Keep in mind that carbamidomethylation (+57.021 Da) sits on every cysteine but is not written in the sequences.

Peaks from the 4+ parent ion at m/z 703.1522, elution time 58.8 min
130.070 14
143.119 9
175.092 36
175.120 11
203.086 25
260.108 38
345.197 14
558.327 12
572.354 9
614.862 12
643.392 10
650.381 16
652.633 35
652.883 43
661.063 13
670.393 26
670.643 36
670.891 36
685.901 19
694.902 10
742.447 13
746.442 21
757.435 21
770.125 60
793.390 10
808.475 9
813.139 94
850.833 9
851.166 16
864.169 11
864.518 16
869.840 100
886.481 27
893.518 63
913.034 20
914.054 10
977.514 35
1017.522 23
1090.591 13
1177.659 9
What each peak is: 175.120 [y1 +R], 558.327 [y11 2+], 614.862 [y12 2+ +L], 650.381 [y13 2+ +A], 685.901 [y14 2+ +A], 742.447 [y15 2+ +L], 864.518 [y17 2+ +LM], 913.034 [y18 2+ +P], 661.063 [y19 3+ +R], 746.442 [y21 3+ +QK], 770.125 [y22 3+ +A], 813.139 [y23 3+ +E], 850.833 [y24 3+ +L], 869.840 [y25 3+ +G], 652.633 [y25 4+], 893.518 [y26 3+ +A], 670.393 [y26 4+], 203.086 [b2 +MA], 260.108 [b3 +G], 1177.659 [b11-H2O], 175.092 [a2], 652.883 [y25 4+ isotope], 670.643 [y26 4+ isotope], 670.891 [y26 4+ 2nd isotope], 851.166 [y24 3+ isotope]
Sequences that fit:
1. MAGLEAQKRPLMLAALNGLSVARVSGR: 99%
Mods: none | Elemental formula: C120H213N39O34S2 | Monoisotopic mass: 2808.5579 Da | Mass error: +7.8 ppm | Matched intensity: 77% | Neutral mass: 2808.580 Da | Stretches of unproven order: Q7-K8, L11-M12, N17-G26

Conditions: The sample originates from Homo sapiens. Peptides were produced with trypsin as the protease. These are HCD spectra.